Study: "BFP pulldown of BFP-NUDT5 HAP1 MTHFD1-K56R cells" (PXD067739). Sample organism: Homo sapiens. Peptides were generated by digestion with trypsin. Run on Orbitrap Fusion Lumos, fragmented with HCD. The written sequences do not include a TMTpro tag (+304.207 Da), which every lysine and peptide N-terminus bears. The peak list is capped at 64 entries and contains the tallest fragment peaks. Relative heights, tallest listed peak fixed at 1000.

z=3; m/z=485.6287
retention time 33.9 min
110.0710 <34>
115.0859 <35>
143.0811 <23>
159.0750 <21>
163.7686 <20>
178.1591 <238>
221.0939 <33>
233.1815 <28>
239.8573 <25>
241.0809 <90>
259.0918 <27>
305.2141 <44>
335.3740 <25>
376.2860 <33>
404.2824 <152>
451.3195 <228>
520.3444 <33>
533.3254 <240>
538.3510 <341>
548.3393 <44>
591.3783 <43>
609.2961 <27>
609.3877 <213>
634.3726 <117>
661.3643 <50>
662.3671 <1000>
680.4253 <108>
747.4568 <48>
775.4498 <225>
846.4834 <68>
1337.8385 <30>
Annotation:
y1: 451.32
y2: 538.35
y3: 609.39
y4: 680.43
b1: 404.28
b2: 533.33
b3: 662.37
b4: 775.45
b5: 846.48
y2-H2O: 520.34
y3-H2O: 591.38
a1: 376.29
a3: 634.37
a4: 747.46
int(AA-CO): 115.09
int(AA): 143.08
int(AS): 159.08
int(EE-H2O): 241.08
int(EE): 259.09
intact tag: 305.21
Likeliest peptide: VEEIAASK (0.99)
Modified residues: only the fixed ones
Precursor mass error: +0.4 ppm
Explained intensity: 85%
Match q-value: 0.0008
Residues whose order the peaks leave open: none